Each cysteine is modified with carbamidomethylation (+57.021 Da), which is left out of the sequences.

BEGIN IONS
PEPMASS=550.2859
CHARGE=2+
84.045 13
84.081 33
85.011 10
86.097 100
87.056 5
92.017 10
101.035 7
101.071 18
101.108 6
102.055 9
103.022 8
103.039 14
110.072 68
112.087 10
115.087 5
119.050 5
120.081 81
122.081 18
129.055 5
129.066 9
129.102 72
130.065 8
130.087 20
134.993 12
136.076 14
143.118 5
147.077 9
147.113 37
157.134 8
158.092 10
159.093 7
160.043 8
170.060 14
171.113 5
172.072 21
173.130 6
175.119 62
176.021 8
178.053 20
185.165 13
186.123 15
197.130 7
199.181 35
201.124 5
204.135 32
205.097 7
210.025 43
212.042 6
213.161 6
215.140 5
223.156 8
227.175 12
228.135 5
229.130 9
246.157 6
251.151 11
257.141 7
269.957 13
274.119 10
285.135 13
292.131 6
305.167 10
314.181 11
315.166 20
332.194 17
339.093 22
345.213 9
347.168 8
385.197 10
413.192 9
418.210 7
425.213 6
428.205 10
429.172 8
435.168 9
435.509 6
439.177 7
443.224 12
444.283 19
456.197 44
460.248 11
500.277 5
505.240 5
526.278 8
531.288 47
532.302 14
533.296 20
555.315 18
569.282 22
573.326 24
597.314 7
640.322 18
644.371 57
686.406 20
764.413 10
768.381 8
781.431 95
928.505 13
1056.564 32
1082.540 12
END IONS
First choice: (+43.01)-GAFHLAQQGK
Conf.: 0.90
PTMs: carbamylation on the N-terminus
Chemical formula: C48H74N16O14
Error: +0.2 ppm
Intensity explained: 55%
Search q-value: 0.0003
Source protein: 1-acyl-sn-glycerol-3-phosphate acyltransferase (SLC1, P33333)
Residues: 173-182
Measured neutral mass: 1098.557 Da
Stretches of unproven order: none
Annotated peaks: L/I immonium 86.097, y7 781.431, F immonium 120.081, y1-H2O 129.102, H immonium 110.072, y6 644.371, y5 531.288, b4 456.197, y1 147.113, K-NH3 immonium 84.081, y2 204.135, b5 569.282, b2 172.072, y3-NH3 315.166, y1-NH3 130.087, Q immonium 101.071, b6 640.322, y3 332.194, y2-H2O 186.123, Q-NH3 immonium 84.045, y8 928.505, internal FH 285.135, y4-NH3 443.224, y4 460.248, y6-NH3++ 314.181, internal HL 251.151, a4 428.205, y7-NH3 764.413, b7 768.381, internal HL-CO 223.156, internal FH-CO 257.141, b1 101.035, K immonium 101.108, y9++ 500.277

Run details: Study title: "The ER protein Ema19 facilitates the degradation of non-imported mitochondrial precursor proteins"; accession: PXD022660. Species in the dataset: Chlamydomonas reinhardtii and Saccharomyces cerevisiae. Conditions of this sample: material: cell lysate; medium: full medium with 2% glucose; extract: GFP-Trap co-immunoprecipitation, on-bead tryptic digest. Proteins were subjected to digestion with trypsin. Instrument used: Q Exactive HF. Fragment peaks have been charge-reduced to 1+ wherever their charge could be determined.